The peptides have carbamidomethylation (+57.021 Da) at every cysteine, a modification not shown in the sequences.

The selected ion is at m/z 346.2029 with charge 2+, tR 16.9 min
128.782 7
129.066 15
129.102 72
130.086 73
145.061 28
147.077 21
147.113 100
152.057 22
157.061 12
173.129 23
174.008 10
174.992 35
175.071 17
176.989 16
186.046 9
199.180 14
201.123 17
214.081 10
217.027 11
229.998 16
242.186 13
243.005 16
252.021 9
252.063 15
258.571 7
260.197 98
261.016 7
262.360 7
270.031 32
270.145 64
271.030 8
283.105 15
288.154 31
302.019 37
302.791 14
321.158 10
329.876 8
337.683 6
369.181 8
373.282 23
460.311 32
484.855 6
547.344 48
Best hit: GSSSIIK (confidence 99%)
Molecular formula: C29H54N8O11 | Mass error: +0.1 ppm | Backbone bonds with an ion: 5 of 6 | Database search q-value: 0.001 | From protein: glucan 1,3-beta-glucosidase (BGL2, A0A8X7NKE2) | Location: 50-56 | Taxon: Candida parapsilosis
Fragment matches: y1 147.113; y2 260.197; y3 373.282; y4 460.311; y5 547.344; b2 145.061; y1-H2O 129.102; y1-NH3 130.086; y2-H2O 242.186; b3-H2O 214.081; int(SSI-H2O) 270.145; int(SSI) 288.154

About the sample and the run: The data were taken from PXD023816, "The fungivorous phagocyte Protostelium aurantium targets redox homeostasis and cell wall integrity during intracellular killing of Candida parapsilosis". Species in the dataset: Lodderomyces parapsilosis and Planoprotostelium fungivorum. The sample: material: amoeba trophozoite cytoplasmic granules; medium: 2 mM phosphate buffer with Candida parapsilosis as food; extract: 2% acetic acid extract of membrane pellet, 10 kDa concentrated. Cleavage enzyme: trypsin. Spectra from Q Exactive HF.